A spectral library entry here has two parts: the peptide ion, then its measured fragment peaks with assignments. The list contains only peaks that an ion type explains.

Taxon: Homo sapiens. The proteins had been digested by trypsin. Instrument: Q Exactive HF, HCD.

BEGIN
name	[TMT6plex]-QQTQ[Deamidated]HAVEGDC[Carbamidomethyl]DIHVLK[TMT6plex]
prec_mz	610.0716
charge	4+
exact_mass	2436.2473
Product m/z	I	assignment
110.072	100	H immonium
133.043	3	C(cam) immonium
143.118	3	int. AV-CO
171.113	3	int. AV
181.108	3	int. HA-CO
209.103	5	int. HA
209.140	9	int. HV-CO
230.170	23	cleaved tag
237.135	6	int. HV
251.150	6	int. IH
267.109	3	int. Q[Deamidated]H
276.065	4	int. DC[Carbamidomethyl]
350.219	3	int. IHV
358.228	3	b1
363.249	5	y4^2
376.276	19	y1
418.217	3	b5-H2O^2
427.223	36	b5^2
448.113	3	int. GDC[Carbamidomethyl]D
462.742	17	b6^2
486.290	8	b2
489.362	37	y2
512.276	5	b7^2
559.343	3	a3
569.328	3	b3-H2O
576.797	6	b8^2
587.338	10	b3
588.431	26	y3
662.821	5	b10^2
688.385	9	a4
698.369	3	b4-H2O
716.380	42	b4
725.490	12	y4
800.350	8	b12^2
825.444	3	a5
853.439	7	b5
924.476	5	b6
END
Posterior probability: 0.99

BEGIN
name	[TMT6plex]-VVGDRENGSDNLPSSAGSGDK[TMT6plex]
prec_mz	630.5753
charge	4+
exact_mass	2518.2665
Product m/z	I	assignment
117.066	3	int. GS-CO
145.061	6	int. GS
157.097	6	int. VG
159.076	3	int. SA
167.081	9	int. PS-H2O
185.092	5	int. PS
230.170	35	cleaved tag
272.124	3	int. VGD
301.244	6	a1
329.238	11	b1
337.687	6	y5-H2O^2
376.276	42	y1
428.307	4	b2
491.302	15	y2
528.785	3	b8^2
548.324	29	y3
572.302	4	b9^2
582.340	12	b4-H2O
600.355	9	b4
620.810	4	b10-H2O^2
635.356	14	y4
674.367	5	y5-H2O
677.831	4	b11-H2O^2
678.323	10	b11-NH3^2
686.836	100	b11^2
692.377	29	y5
734.868	3	b12-NH3^2
743.378	23	b12^2
763.414	6	y6
826.415	3	b14-H2O^2
835.421	3	b14^2
850.445	5	y7
868.478	14	b6-NH3
937.479	4	y8
1258.622	4	b10
1372.667	5	b11
END
Posterior probability: 0.99